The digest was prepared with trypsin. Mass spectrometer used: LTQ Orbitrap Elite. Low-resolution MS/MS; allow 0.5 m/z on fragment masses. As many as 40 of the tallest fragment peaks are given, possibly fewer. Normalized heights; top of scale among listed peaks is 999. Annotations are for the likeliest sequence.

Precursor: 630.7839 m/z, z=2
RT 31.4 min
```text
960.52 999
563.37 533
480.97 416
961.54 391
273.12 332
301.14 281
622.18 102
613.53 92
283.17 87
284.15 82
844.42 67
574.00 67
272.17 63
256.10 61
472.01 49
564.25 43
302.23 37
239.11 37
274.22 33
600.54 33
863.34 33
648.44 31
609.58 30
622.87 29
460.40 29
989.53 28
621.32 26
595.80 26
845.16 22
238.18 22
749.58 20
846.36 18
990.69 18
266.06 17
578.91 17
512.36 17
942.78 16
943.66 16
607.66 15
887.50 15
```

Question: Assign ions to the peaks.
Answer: 272.17: y2, 460.40: y4, 648.44: y6, 749.58: y7, 863.34: y8, 960.52: y9, 480.97: y9^2, 574.00: y10^2, 301.14: b2, 613.53: b5, 989.53: b9, 283.17: b2-H2O, 273.12: a2, 622.18: p-H2O^2, 961.54: y9+i, 990.69: b9+i

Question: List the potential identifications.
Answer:
1) NWPNTGMGMPR [secure]

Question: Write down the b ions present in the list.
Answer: b2, b5 and b9.